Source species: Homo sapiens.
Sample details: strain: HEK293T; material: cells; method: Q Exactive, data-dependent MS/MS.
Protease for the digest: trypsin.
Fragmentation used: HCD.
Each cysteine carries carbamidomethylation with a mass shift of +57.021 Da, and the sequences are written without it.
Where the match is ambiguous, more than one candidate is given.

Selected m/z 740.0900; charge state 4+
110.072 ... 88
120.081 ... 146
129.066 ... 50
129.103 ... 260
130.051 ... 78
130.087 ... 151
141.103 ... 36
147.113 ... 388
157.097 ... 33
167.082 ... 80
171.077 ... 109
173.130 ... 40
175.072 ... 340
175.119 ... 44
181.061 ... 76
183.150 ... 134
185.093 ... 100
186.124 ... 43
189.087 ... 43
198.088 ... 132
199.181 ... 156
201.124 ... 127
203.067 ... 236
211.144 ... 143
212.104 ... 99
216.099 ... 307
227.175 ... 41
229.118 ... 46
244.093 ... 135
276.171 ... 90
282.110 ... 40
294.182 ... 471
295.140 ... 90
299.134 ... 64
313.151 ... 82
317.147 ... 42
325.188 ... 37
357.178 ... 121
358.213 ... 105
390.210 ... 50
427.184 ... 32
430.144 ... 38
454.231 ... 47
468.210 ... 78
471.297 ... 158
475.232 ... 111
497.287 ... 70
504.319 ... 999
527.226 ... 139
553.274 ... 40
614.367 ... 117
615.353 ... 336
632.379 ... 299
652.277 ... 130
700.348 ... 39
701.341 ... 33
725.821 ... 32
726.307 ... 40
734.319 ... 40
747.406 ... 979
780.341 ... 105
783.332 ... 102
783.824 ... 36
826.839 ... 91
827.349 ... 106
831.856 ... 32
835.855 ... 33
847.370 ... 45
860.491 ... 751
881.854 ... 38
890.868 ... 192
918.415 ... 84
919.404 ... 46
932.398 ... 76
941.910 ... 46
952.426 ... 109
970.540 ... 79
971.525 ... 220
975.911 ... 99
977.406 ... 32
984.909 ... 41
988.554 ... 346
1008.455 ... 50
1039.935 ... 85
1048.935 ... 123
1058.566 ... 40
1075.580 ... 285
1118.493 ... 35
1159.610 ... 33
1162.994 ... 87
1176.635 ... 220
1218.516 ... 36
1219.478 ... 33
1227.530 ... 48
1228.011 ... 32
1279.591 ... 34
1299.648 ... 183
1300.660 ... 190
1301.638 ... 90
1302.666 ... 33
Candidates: {"DSPSQHSGRPSPGCDSQTSQLDQPLFK picked at isotope +1": "90%"}
Elemental formula: C122H190N38O46S | Calculated monoisotopic mass: 2955.3417 Da | Protein: Tetratricopeptide repeat protein 28 (TTC28, Q96AY4) | Position in protein: 2261-2287 | Organism: Homo sapiens | Measured neutral mass: 2956.331 Da (M+1 peak)
Explained peaks: 110.072 -> immonium H, 120.081 -> immonium F, 129.103 -> y1-H2O, 130.087 -> y1-NH3, 147.113 -> y1, 157.097 -> int. SP-CO, 167.082 -> int. SP-H2O, 171.077 -> int. TS-H2O, 175.072 -> a2, 183.150 -> int. PL-CO, 185.093 -> int. SP, 189.087 -> int. TS, 198.088 -> int. SQ-H2O, 201.124 -> int. LD-CO, 203.067 -> b2, 211.144 -> int. PL, 216.099 -> int. SQ, 229.118 -> int. LD, 244.093 -> int. DQ, 276.171 -> y2-H2O, 282.110 -> b3-H2O, 294.182 -> y2, 295.140 -> int. PSQ-H2O, 299.134 -> int. SQT-H2O, 313.151 -> int. PSQ, 317.147 -> int. SQT, 357.178 -> int. QLD, 358.213 -> int. PLF, 430.144 -> int. PGCD, 454.231 -> int. LDQP, 468.210 -> b9-NH3^2, 504.319 -> y4, 615.353 -> y5-NH3, 632.379 -> y5, 652.277 -> b6, 725.821 -> b14^2, 747.406 -> y6, 783.332 -> b15^2, 826.839 -> b16^2, 860.491 -> y7, 881.854 -> b17-H2O^2, 890.868 -> b17^2, 932.398 -> b18-H2O^2, 952.426 -> b9, 970.540 -> y8-H2O, 971.525 -> y8-NH3, 975.911 -> b19-H2O^2, 984.909 -> b19^2, 988.554 -> y8, 1039.935 -> b20-H2O^2, 1048.935 -> b20^2, 1058.566 -> y9-NH3, 1075.580 -> y9, 1118.493 -> b11-H2O, 1159.610 -> y10-NH3, 1162.994 -> b22^2, 1176.635 -> y10, 1218.516 -> b23-NH3^2